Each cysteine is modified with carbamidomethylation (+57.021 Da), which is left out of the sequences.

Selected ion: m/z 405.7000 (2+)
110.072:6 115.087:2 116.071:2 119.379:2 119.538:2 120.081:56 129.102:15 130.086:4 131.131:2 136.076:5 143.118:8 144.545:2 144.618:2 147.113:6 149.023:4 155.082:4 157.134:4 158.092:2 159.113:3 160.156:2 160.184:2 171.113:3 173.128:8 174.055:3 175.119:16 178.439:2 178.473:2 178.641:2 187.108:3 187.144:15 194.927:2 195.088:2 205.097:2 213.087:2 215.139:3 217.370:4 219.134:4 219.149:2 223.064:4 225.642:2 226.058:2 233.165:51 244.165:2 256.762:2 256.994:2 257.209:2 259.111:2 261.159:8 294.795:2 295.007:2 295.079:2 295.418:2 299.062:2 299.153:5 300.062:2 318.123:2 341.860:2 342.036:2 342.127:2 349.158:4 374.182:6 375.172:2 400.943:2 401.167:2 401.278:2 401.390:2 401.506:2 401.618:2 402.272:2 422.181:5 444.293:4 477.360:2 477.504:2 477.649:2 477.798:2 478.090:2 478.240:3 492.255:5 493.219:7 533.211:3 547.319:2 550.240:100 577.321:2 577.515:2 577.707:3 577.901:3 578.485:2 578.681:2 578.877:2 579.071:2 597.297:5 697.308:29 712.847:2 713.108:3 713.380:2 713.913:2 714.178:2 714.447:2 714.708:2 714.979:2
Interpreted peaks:
175.119: y1
422.181: y3
493.219: y4
550.240: y5
697.308: y6
349.158: y6²⁺
261.159: b2
158.092: y1-NH3
318.123: y2-NH3
533.211: y5-NH3
233.165: a2
205.097: FG internal
120.081: imm(F)
Shortlist:
- LFGASCR, probability 0.99
Mods: only the fixed ones
Molecular formula: C34H55N11O10S
Theoretical neutral mass: 809.3854 Da
Mass error: +0.0 ppm
Matched intensity: 52%
Bond coverage: 5 of 6
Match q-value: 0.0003
Source protein: 60s ribosomal protein l33-a-like protein (A0A0F7SHC6)
Protein's organism: Phaffia rhodozyma

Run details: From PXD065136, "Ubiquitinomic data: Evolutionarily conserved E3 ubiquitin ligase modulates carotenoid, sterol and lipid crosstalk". The biological source of the sample is Phaffia rhodozyma. Conditions of this sample: strain: CBS 6938; material: cells; time: 12 h culture; extract: K-ε-GG ubiquitin remnant peptide enrichment. Proteolysis: trypsin. Fragmentation: HCD; instrument: Q Exactive HF-X.